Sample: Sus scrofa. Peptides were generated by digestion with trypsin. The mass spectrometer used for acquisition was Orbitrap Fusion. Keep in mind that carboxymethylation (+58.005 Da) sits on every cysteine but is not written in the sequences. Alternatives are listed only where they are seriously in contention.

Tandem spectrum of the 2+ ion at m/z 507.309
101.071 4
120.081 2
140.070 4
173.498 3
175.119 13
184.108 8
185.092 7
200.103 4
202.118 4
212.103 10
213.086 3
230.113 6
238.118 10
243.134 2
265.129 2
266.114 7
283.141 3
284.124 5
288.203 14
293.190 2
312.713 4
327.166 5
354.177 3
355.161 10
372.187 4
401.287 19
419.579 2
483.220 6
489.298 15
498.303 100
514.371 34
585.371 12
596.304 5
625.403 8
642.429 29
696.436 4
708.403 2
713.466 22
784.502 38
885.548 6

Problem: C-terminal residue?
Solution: R (arginine).

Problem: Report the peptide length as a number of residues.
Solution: 9 residues.

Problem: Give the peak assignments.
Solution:
  175.12 y1
  288.20 y2
  401.29 y3
  514.37 y4
  642.43 y5
  713.47 y6
  784.50 y7
  885.55 y8
  230.11 b2
  372.19 b4
  625.40 y5-NH3
  696.44 y6-NH3
  212.10 b2-H2O
  213.09 b2-NH3
  283.14 b3-H2O
  284.12 b3-NH3
  354.18 b4-H2O
  355.16 b4-NH3
  483.22 b5-NH3
  596.30 b6-NH3
  708.40 b7-H2O
  101.07 a1
  202.12 a2
  498.30 precursor-H2O++
  200.10 int AQ

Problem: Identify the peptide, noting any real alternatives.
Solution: QTAAQLILR
Conf.: 99%

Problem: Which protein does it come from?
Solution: Core histone macro-H2A (A0A480IQL7), residues 320 to 328 (not unique: other genes encoding it, 2).

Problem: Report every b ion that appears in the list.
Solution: b2 and b4.

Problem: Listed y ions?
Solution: y1, y2, y3, y4, y5, y6, y7 and y8.